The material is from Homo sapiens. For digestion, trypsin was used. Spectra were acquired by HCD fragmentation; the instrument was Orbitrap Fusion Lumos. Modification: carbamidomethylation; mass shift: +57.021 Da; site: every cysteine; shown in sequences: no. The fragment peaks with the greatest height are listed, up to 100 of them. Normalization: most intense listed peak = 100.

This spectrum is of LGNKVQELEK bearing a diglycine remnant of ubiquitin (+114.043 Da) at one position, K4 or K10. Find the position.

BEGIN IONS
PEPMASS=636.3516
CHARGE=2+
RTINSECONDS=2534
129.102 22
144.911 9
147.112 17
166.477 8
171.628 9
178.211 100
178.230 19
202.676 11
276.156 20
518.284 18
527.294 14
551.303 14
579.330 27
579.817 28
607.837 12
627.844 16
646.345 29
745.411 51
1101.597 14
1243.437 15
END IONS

The answer is K4, corresponding to LGNK[+114.0429]VQELEK. The ions y(2) at 276.156, y(5) at 646.345 and y(6) at 745.411 fit K4 and not K10.

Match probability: 99%
Annotated peaks:
129.102: y(1)-H2O
147.112: y(1)
276.156: y(2)
518.284: y(4)
527.294: b(4)
551.303: y(8)++
579.817: y(9)++
627.844: prec-NH3++
646.345: y(5)
745.411: y(6)
1101.597: y(8)